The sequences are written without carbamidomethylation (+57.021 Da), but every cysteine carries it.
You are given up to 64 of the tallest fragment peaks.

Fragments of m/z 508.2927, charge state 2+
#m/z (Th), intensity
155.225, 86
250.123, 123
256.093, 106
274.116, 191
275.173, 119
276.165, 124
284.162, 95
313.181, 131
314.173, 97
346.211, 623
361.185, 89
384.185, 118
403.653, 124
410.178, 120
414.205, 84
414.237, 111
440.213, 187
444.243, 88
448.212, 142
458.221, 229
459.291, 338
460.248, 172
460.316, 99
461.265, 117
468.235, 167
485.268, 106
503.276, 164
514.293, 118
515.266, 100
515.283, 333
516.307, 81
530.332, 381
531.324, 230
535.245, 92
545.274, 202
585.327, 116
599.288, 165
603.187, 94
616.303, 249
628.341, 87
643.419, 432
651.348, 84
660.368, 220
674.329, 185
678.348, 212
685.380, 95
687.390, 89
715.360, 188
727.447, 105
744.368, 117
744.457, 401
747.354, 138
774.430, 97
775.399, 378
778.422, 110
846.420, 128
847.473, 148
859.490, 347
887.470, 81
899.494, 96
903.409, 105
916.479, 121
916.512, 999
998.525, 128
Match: VGDTLAIAQK
Est. probability: 0.99
Modifications: none | Formula: C44H78N12O15 | Bonds covered: 8 of 9 | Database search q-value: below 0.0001 | Protein's organism: Schizosaccharomyces pombe
Fragment annotation: y2 = 275.17 | y3 = 346.21 | y4 = 459.29 | y5 = 530.33 | y6 = 643.42 | y7-NH3 = 727.45 | y7 = 744.46 | y8 = 859.49 | y9-NH3 = 899.49 | y9 = 916.51

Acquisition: The sample was obtained from Schizosaccharomyces pombe 927. Recorded for this sample: material: mitochondria; extract: anti-cMyc immunoprecipitate. The proteins had been digested by trypsin. For these measurements the instrument was timsTOF Pro.